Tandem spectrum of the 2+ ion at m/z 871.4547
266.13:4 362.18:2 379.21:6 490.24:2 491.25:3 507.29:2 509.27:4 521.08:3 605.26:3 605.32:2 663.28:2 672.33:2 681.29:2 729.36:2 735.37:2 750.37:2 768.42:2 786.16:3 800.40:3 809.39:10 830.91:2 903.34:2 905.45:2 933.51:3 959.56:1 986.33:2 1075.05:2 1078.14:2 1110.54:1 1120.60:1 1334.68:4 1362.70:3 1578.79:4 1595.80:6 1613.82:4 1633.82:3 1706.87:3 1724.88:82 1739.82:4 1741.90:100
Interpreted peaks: y4 (509.27), y5 +Y (672.33), y6 +H (809.39), y9 +IVV (1120.60), y13 (1613.82), b2 +QH (266.13), b3 +I (379.21), b6 +QDI (735.37), b8 +VV (933.51), b11 +HYT (1334.68), b13 +FN (1595.80), b3-NH3 (362.18), b4-NH3 (490.24), b5-NH3 (605.26), b13-NH3 (1578.79)
Best match: QHIQDIVVHYTFNK
Est. probability: 99%
PTMs: none; Formula: C80H120N22O22; Calculated mass: 1740.8948 Da; Mass error: +0.1 ppm; Explained intensity: 20%; Bonds covered: 10 of 13; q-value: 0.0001; Protein match: Dolichyl-diphosphooligosaccharide--protein glycosyltransferase subunit 1 (Rpn1, Q91YQ5); Protein positions: 420-433; Species: Mus musculus; Measured neutral mass: 1740.895 Da; Cleavage: one end was not made by the enzyme; Order taken from the database: Q4-D5, F12-N13

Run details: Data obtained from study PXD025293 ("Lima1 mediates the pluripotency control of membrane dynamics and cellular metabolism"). The specimen is from Mus musculus. Conditions of this sample: treatment: proximity-dependent biotinylation of Lima1 interactors; extract: anti-biotin antibody enrichment of biotinylated peptides. Proteins were cut into peptides with trypsin. Spectra from timsTOF Pro. The software merged each recognised isotope cluster into one peak at charge 1.